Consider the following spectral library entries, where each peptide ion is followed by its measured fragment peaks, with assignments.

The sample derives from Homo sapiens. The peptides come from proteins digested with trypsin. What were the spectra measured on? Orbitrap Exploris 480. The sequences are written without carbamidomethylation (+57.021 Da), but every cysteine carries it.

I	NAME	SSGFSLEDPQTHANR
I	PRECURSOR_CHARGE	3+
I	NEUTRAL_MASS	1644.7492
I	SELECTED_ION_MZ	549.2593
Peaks
[102.055]=7 Imm-E, [103.022]=7, [104.053]=5, [110.071]=4 Imm-H, [115.022]=4, [120.081]=18 Imm-F
[129.066]=4, [129.103]=7, [133.061]=6, [134.994]=7, [136.076]=11, [143.118]=4
[144.049]=6, [147.077]=10 a2, [147.113]=4, [160.043]=19, [173.129]=12, [175.072]=7 b2
[175.121]=3 y1, [176.020]=14, [177.102]=6, [178.054]=100, [187.043]=4, [187.109]=4
[194.031]=4, [201.124]=10, [206.049]=4, [210.026]=28, [212.041]=6, [214.082]=9 b3-H2O
[215.140]=4, [229.119]=4, [242.151]=4, [246.081]=5, [249.160]=4, [272.174]=4
[339.039]=6, [351.170]=5, [360.198]=3 y3, [412.213]=22 y7^2, [432.159]=5, [450.166]=3
[469.725]=8 y8^2, [482.250]=6, [497.262]=4 y4, [500.091]=4, [525.244]=4 y9-H2O^2, [531.057]=6
[534.249]=9 y9^2, [540.275]=4, [543.256]=4 parent-H2O^3, [590.790]=11 y10^2, [598.295]=5, [634.307]=28 y11^2
[692.307]=6, [707.840]=3 y12^2, [736.351]=14 y13^2, [820.418]=3, [823.419]=17 y7, [856.457]=12
[871.362]=7, [938.442]=6 y8, [984.470]=4, [1067.485]=4 y9
END
Estimated confidence: 99%